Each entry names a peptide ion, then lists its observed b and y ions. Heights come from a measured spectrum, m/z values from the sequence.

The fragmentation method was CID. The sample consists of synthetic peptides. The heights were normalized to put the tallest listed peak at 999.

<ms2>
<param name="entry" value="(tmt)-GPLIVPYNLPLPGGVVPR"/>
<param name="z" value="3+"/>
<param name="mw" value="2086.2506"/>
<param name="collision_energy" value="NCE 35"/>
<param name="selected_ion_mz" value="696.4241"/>
<MZ>272.172 341.206 371.240 446.274 502.816 527.330 559.838 584.352 610.413 681.404 709.481 794.488 795.972 891.541 969.597 1004.625 1083.640 1118.668 1196.724 1378.784 1406.861</MZ>
<i>38 170 57 207 38 19 19 38 113 471 528 38 38 999 38 19 38 19 151 19 38</i>
<label>"y2+" "y7++" "y3+" "y9++" "y10++" "y5+" "y11++" "y6+" "b4+" "y7+" "b5+" "y8+" "y15++" "y9+" "b7+" "y10+" "b8+" "y11+" "b9+" "y13+" "b11+"</label>
</ms2>

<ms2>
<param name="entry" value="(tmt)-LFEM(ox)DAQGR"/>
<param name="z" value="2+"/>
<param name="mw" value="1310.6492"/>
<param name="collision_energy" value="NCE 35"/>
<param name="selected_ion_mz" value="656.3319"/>
<MZ>232.140 343.254 360.199 431.236 490.323 546.263 619.365 693.298 766.401 822.341 881.428 952.465 969.409 1080.523 1137.545</MZ>
<i>10 120 10 999 60 20 150 60 20 40 559 40 130 50 30</i>
<label>"y2+" "b1+" "y3+" "y4+" "b2+" "y5+" "b3+" "y6+" "b4+" "y7+" "b5+" "b6+" "y8+" "b7+" "b8+"</label>
</ms2>

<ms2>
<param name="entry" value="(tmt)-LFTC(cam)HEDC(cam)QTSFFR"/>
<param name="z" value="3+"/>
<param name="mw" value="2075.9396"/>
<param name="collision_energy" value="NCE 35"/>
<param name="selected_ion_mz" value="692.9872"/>
<MZ>322.187 343.254 444.734 469.256 473.216 490.323 530.729 556.288 591.370 595.251 657.336 663.780 710.813 743.796 751.401 761.337 785.394 794.319 804.853 867.854 878.387 888.460 945.425 951.921 1017.503 1060.452 1132.529 1189.494 1326.553</MZ>
<i>92 307 815 154 77 169 61 338 307 31 707 323 261 92 983 123 369 108 61 61 108 230 692 200 46 999 46 476 31</i>
<label>"y2+" "b1+" "b5++" "y3+" "y7++" "b2+" "y8++" "y4+" "b3+" "y9++" "y5+" "y10++" "b9++" "y11++" "b4+" "b10++" "y6+" "y12++" "b11++" "y13++" "b12++" "b5+" "y7+" "b13++" "b6+" "y8+" "b7+" "y9+" "y10+"</label>
</ms2>

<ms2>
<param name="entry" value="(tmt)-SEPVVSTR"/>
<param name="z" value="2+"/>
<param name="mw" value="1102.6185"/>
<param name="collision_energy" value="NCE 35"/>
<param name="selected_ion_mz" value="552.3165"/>
<MZ>175.119 276.167 317.202 363.199 446.245 462.267 543.298 561.336 642.366 658.388 741.434 787.431 828.466 929.514</MZ>
<i>128 24 104 40 655 32 999 40 320 799 456 104 152 120</i>
<label>"y1+" "y2+" "b1+" "y3+" "b2+" "y4+" "b3+" "y5+" "b4+" "y6+" "b5+" "y7+" "b6+" "b7+"</label>
</ms2>

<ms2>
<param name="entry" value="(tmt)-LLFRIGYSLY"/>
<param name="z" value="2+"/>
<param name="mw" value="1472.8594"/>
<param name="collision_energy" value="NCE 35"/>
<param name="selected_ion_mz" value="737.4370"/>
<MZ>295.165 343.254 382.197 436.800 456.338 465.310 509.771 545.261 546.842 566.313 590.358 602.282 603.407 646.900 715.366 759.508 871.467 872.592 929.613 1018.536 1092.677 1131.620 1179.709 1292.793</MZ>
<i>40 120 20 30 70 20 20 50 50 50 420 210 90 999 649 40 30 30 20 70 40 150 40 30</i>
<label>"y2+" "b1+" "y3+" "b5++" "b2+" "b6++" "y8++" "y4+" "b7++" "y9++" "b8++" "y5+" "b3+" "b9++" "y6+" "b4+" "y7+" "b5+" "b6+" "y8+" "b7+" "y9+" "b8+" "b9+"</label>
</ms2>

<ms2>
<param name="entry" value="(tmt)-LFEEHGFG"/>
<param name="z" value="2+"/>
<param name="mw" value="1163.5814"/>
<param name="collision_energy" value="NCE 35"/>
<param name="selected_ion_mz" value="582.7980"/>
<MZ>280.129 343.254 417.188 443.237 471.748 490.323 545.282 546.231 619.365 675.273 748.408 822.342 885.467 942.488</MZ>
<i>10 20 50 509 999 30 480 120 160 10 270 10 110 20</i>
<label>"y3+" "b1+" "y4+" "b5++" "b6++" "b2+" "b7++" "y5+" "b3+" "y6+" "b4+" "y7+" "b5+" "b6+"</label>
</ms2>

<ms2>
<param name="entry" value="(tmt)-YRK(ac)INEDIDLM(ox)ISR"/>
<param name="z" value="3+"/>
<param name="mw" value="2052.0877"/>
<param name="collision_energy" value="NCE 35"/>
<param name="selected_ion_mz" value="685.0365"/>
<MZ>262.151 360.224 375.235 393.234 416.766 473.787 489.750 522.270 538.309 549.335 554.271 595.822 611.293 635.354 652.364 667.835 709.878 719.440 750.381 752.887 766.420 830.938 832.524 839.937 863.466 896.479 939.995 946.567 978.492 1075.610</MZ>
<i>10 30 30 10 50 90 40 20 160 40 20 869 40 310 310 80 999 20 80 30 180 30 20 150 170 70 110 180 50 10</i>
<label>"y2+" "b3++" "y3+" "b1+" "b4++" "b5++" "y8++" "y4+" "b6++" "b2+" "y9++" "b7++" "y10++" "y5+" "b8++" "y11++" "b9++" "b3+" "y6+" "y12++" "b10++" "y13++" "b4+" "b11++" "y7+" "b12++" "b13++" "b5+" "y8+" "b6+"</label>
</ms2>

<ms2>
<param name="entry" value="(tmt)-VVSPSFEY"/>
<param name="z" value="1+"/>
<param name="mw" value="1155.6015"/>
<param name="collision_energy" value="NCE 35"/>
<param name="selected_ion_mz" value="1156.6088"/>
<MZ>329.239 428.307 515.339 642.277 699.424 729.309 828.377 846.492 975.535</MZ>
<i>60 260 450 140 130 70 120 280 999</i>
<label>"b1+" "b2+" "b3+" "y5+" "b5+" "y6+" "y7+" "b6+" "b7+"</label>
</ms2>

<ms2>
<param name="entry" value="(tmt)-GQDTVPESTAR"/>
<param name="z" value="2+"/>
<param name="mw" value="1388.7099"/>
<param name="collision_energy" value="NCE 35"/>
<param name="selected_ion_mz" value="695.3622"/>
<MZ>287.192 347.204 415.250 434.236 530.277 552.270 563.278 631.325 660.331 730.393 759.400 860.447 956.489 975.474 1043.521 1103.533 1144.568 1215.605</MZ>
<i>40 10 90 350 999 10 30 250 440 549 60 859 290 70 40 40 30 70</i>
<label>"b1+" "y3+" "b2+" "y4+" "b3+" "y10++" "y5+" "b4+" "y6+" "b5+" "y7+" "y8+" "b7+" "y9+" "b8+" "y10+" "b9+" "b10+"</label>
</ms2>

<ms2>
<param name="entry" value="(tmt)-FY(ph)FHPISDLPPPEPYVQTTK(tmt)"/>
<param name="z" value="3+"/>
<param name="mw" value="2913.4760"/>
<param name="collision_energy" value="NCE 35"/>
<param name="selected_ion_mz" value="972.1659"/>
<MZ>376.276 377.239 452.701 477.323 501.228 533.311 557.770 578.371 597.832 601.286 620.268 646.358 658.799 694.885 706.430 715.341 743.411 763.868 767.337 799.953 805.498 812.394 857.467 860.921 904.396 925.442 957.525 1001.448 1006.051 1055.500 1065.614 1074.581 1105.034 1114.532 1148.115 1194.657 1201.564 1219.587 1270.111 1291.710 1316.591 1388.762 1429.675 1485.815 1526.728 1598.899 1713.926</MZ>
<i>90 40 30 20 10 50 90 30 10 20 10 60 380 100 90 280 999 130 50 90 60 30 60 50 160 180 140 10 30 20 170 20 40 40 20 20 10 20 20 60 80 130 390 210 10 20 10</i>
<label>"y1+" "b1+" "b4++" "y2+" "b5++" "y7++" "b6++" "y3+" "y8++" "b7++" "b2+" "y9++" "b8++" "y10++" "y4+" "b9++" "y11++" "b10++" "b3+" "y12++" "y5+" "b11++" "y13++" "b12++" "b4+" "b13++" "y15++" "b5+" "y16++" "b15++" "y7+" "y17++" "b16++" "b6+" "y18++" "y8+" "b7+" "b18++" "b19++" "y9+" "b8+" "y10+" "b9+" "y11+" "b10+" "y12+" "y13+"</label>
</ms2>

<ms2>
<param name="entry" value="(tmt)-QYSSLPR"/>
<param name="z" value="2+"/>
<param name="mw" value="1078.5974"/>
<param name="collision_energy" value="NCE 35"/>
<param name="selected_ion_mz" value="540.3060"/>
<MZ>175.119 272.172 358.229 361.695 385.256 472.288 521.292 559.320 608.324 695.356 722.383 808.440 905.493</MZ>
<i>200 190 30 20 130 190 150 40 190 509 30 999 170</i>
<label>"y1+" "y2+" "b1+" "y6++" "y3+" "y4+" "b2+" "y5+" "b3+" "b4+" "y6+" "b5+" "b6+"</label>
</ms2>

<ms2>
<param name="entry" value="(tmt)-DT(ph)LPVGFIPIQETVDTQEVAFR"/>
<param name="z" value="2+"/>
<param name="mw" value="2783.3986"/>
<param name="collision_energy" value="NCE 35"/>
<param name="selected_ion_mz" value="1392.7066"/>
<MZ>393.224 492.293 526.211 621.336 639.295 647.817 711.847 736.348 749.394 768.389 816.915 835.416 850.442 873.457 892.438 946.991 965.469 975.502 1025.036 1039.506 1064.537 1073.563 1130.105 1152.590 1165.585 1220.612 1249.643 1294.627 1362.727 1422.686 1490.786 1535.770 1619.828 1632.823 1720.876 1745.907 1819.944 1892.975 1934.971 1949.997</MZ>
<i>20 70 50 50 80 20 10 20 40 10 10 80 480 10 40 30 160 40 60 160 110 100 130 360 220 100 40 340 170 60 40 30 40 999 30 170 20 80 120 200</i>
<label>"y3+" "y4+" "b2+" "y5+" "b3+" "y11++" "y12++" "b4+" "y6+" "y13++" "y14++" "b5+" "y7+" "y15++" "b6+" "y16++" "y8+" "y17++" "y18++" "b7+" "y9+" "y19++" "y20++" "b8+" "y10+" "y21++" "b9+" "y11+" "b10+" "y12+" "b11+" "y13+" "b12+" "y14+" "b13+" "y15+" "b14+" "y16+" "b15+" "y17+"</label>
</ms2>

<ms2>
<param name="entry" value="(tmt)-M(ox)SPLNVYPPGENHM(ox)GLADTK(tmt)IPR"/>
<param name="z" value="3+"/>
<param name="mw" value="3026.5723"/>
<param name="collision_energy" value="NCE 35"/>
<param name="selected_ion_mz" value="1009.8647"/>
<MZ>422.284 799.438 843.561 887.486 958.588 1029.625 1050.549 1071.054 1199.731 1282.678 1326.194 1346.766 1378.711</MZ>
<i>799 400 799 400 599 200 999 599 200 599 200 200 200</i>
<label>"y5++" "y12++" "y5+" "b6+" "y6+" "y7+" "b7+" "y17++" "y9+" "y21++" "y22++" "y10+" "b21++"</label>
</ms2>

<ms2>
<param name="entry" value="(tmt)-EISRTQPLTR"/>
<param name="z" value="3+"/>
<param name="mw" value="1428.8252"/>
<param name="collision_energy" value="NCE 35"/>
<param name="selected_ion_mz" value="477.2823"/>
<MZ>175.119 243.655 276.167 358.208 359.213 389.251 408.742 436.259 472.772 486.303 521.298 536.317 559.329 577.840 614.362 628.364 715.430</MZ>
<i>340 91 68 363 295 91 114 45 45 818 114 477 204 840 454 999 318</i>
<label>"y1+" "y4++" "y2+" "y6++" "b1+" "y3+" "b5++" "y7++" "b6++" "y4+" "b7++" "y9++" "b3+" "b8++" "y5+" "b9++" "b4+"</label>
</ms2>